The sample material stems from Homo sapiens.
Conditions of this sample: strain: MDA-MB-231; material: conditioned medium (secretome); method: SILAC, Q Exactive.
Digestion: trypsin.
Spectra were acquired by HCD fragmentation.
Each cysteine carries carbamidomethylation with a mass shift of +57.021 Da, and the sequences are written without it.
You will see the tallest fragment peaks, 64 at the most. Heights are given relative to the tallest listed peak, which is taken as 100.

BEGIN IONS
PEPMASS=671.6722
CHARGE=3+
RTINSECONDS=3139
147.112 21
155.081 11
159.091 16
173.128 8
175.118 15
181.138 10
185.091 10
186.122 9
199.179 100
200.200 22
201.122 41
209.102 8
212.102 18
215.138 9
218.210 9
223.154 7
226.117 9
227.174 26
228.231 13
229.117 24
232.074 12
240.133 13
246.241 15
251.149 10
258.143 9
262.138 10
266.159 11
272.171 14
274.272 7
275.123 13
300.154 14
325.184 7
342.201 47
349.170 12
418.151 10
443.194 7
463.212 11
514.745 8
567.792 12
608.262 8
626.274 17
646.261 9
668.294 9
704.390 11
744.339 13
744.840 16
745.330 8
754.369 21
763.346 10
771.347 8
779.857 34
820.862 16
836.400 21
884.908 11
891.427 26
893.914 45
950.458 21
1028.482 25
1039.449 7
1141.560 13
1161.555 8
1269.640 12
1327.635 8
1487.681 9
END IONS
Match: LLDIACWIHHKYNSDK
How sure: secure
Mods: only the fixed ones
Chemical formula: C91H137N25O25S
Share of listed intensity explained: 68%
Bonds covered: 15 of 15
Taxon: Homo sapiens
Precursor neutral mass: 2011.995 Da
Fragment assignments: 147.112: y1 | 159.091: imm W | 199.179: a2 | 201.122: internal-LD-28 | 223.154: internal-IH-28 | 227.174: b2 | 229.117: internal-LD | 232.074: internal-AC | 251.149: internal-IH | 262.138: y2 | 266.159: internal-HK | 275.123: internal-HH | 300.154: internal-DIA | 342.201: b3 | 349.170: y3 | 418.151: internal-ACW | 463.212: y4 | 514.745: y8^2+ | 608.262: y5-18 | 626.274: y5 | 744.339: y11^2+ | 744.840: y11^2+ 13C | 754.369: y6 | 771.347: y12-17^2+ | 779.857: y12^2+ | 836.400: y13^2+ | 884.908: y14-18^2+ | 891.427: y7 | 893.914: y14^2+ | 950.458: y15^2+ | 1028.482: y8 | 1141.560: y9 | 1327.635: y10 | 1487.681: y11